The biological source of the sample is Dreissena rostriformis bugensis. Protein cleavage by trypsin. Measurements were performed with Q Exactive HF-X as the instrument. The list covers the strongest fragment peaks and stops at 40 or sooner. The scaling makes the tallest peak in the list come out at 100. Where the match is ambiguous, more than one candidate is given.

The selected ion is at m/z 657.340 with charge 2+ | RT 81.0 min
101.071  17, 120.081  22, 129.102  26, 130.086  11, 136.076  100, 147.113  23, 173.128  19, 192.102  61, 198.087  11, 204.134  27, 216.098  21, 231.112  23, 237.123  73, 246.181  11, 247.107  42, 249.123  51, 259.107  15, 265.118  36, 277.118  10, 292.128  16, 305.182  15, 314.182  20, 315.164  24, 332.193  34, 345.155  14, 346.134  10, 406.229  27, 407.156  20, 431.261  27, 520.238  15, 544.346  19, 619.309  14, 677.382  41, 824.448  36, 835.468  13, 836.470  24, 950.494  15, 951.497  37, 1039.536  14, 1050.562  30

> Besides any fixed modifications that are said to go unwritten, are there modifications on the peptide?
Nope.

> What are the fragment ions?
mz,ion
147.113,y1 +K
204.134,y2 +G
332.193,y3 +Q
431.261,y4 +V
544.346,y5 +L
835.468,y7 +YQ
950.494,y8 +D
265.118,b2 +YT
129.102,y1-H2O
130.086,y1-NH3
314.182,y3-H2O
315.164,y3-NH3
247.107,b2-H2O
237.123,a2
292.128,YQ internal
407.156,DYQ internal
520.238,DYQL internal
101.071,Q immonium
136.076,Y immonium

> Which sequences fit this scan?
YTVDYQLVQGK
Match probability: 99%
Further peaks fit a co-eluting peptide: EFSQFGTITSAK (2+), giving b2 277.118, y3 305.182, y4 406.229, y7 677.382, y8 824.448, y10 1039.536